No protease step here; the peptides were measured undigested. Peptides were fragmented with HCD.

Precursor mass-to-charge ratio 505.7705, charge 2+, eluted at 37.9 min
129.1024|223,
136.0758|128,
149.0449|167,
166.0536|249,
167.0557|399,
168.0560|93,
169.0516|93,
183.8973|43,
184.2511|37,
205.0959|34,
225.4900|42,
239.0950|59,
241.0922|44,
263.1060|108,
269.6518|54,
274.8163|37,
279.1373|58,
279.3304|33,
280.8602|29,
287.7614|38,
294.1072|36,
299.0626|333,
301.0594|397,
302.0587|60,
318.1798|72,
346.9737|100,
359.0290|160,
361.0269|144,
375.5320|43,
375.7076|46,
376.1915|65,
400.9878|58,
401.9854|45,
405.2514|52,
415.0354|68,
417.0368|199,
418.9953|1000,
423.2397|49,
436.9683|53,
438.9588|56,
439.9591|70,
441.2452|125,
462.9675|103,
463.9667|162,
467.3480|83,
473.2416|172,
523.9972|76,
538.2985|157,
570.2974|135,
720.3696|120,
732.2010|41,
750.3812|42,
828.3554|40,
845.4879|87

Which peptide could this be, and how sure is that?
(ac)-AAKQPPPLM(ox) (confident, 99%)

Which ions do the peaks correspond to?
166.0536 [y1] | 269.6518 [b5^2+] | 279.1373 [y2] | 318.1798 [b6^2+] | 376.1915 [y3] | 441.2452 [b4] | 473.2416 [y4] | 538.2985 [b5] | 570.2974 [y5] | 845.4879 [b8]

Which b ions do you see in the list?
b4, b5, b6 and b8.

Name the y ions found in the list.
y1, y2, y3, y4 and y5.

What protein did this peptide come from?
Tumor protein p53-inducible protein 11 (TP53I11, O14683), residues 2 to 10.

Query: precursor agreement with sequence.
That is an error of -0.2 ppm, since the calculated m/z is 505.7706.